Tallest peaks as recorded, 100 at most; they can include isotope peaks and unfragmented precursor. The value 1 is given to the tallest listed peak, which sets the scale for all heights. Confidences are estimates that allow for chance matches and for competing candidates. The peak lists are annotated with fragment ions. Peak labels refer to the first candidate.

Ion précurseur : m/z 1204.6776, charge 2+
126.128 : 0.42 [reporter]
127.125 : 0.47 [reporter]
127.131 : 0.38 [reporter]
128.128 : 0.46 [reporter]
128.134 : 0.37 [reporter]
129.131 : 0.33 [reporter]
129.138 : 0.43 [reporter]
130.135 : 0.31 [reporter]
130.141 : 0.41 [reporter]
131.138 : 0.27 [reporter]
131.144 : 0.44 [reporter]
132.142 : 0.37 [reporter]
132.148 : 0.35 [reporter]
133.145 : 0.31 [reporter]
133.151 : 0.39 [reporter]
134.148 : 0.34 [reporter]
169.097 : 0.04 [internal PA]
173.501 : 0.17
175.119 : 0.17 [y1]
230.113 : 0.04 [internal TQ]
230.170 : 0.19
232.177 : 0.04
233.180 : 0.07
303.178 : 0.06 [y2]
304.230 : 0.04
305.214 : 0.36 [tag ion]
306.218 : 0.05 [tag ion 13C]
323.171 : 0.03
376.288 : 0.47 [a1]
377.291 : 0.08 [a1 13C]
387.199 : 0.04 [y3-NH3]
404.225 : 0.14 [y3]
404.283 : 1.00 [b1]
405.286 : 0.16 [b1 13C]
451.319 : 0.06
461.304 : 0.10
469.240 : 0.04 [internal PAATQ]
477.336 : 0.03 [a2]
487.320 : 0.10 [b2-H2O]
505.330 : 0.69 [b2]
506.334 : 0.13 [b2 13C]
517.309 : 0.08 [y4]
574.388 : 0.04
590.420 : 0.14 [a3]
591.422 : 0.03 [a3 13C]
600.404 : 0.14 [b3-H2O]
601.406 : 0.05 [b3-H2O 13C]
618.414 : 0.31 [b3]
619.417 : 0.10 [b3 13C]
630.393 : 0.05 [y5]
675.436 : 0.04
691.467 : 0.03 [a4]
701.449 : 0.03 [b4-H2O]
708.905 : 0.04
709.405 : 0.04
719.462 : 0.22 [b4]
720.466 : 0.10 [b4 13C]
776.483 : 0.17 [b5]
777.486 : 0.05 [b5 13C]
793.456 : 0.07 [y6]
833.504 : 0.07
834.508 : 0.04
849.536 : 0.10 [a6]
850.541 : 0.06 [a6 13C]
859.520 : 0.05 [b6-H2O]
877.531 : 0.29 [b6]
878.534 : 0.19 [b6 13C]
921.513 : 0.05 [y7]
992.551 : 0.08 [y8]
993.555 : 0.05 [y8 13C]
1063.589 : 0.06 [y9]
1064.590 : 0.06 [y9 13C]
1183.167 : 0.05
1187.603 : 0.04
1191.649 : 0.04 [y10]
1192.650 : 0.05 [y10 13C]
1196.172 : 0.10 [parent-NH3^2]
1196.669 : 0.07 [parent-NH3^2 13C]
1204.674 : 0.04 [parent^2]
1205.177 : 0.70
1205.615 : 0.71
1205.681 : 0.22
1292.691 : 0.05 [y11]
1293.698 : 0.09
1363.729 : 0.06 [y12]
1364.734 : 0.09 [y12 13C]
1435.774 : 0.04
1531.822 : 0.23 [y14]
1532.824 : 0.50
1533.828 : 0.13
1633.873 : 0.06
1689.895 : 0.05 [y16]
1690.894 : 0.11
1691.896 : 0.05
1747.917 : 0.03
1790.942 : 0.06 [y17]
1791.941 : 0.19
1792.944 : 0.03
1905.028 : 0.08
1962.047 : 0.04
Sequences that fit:
1. (+304.21)-VTITGTPAATQAAQYLITQR 0.99
PTMs: a TMTpro tag on the N-terminus | Calculated monoisotopic mass: 2407.3396 Da | Matched intensity: 76% | Backbone bonds with an ion: 18 of 19 | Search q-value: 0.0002 | Source protein: RNA-binding protein Nova-1 (Nova1, Q80WA4) | Species: Rattus norvegicus

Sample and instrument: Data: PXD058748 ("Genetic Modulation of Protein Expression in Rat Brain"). The sample was obtained from Rattus norvegicus. Digest: trypsin. For these measurements the instrument was Orbitrap Fusion and fragmentation was done by HCD.